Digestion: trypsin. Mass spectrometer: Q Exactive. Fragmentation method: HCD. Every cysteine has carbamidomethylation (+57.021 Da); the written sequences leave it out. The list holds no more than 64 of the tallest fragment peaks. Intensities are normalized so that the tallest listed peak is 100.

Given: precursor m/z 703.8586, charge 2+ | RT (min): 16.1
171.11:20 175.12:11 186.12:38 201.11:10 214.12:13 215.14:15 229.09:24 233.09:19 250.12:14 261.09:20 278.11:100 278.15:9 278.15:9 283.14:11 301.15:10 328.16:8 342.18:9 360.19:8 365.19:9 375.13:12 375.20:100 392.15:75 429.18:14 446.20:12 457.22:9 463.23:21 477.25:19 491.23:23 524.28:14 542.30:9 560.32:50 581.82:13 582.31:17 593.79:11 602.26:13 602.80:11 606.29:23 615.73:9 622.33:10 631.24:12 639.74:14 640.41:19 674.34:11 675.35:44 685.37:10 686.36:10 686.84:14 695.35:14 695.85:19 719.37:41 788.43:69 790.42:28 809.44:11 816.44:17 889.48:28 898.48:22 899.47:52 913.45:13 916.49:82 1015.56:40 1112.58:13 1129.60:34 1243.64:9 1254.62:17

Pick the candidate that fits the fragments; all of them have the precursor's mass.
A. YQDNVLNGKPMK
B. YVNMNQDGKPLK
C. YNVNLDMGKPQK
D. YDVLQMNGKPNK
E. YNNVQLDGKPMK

Choose E, YNNVQLDGKPMK. b and y ions that find a matching peak: 5 for A, 2 for B, 6 for C, 2 for D and 13 for E.

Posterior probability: 0.99
Assignments:
278.11,b2
375.20,y3
916.49,y8
392.15,b3
788.43,y7
899.47,y8-17
560.32,y5
675.35,y6
1015.56,y9
186.12,int GK
1129.60,y10
229.09,int NN
491.23,b4
898.48,y8-18
463.23,a4
261.09,b2-17
695.85,parent-17(2+) isotope
695.35,parent-17(2+)
250.12,a2
1112.58,y10-17
214.12,int NV
602.26,b5-17
375.13,b3-17
301.15,int DGK
622.33,y11(2+)
1243.64,y11
342.18,int NVQ
278.15,y2
328.16,int NNV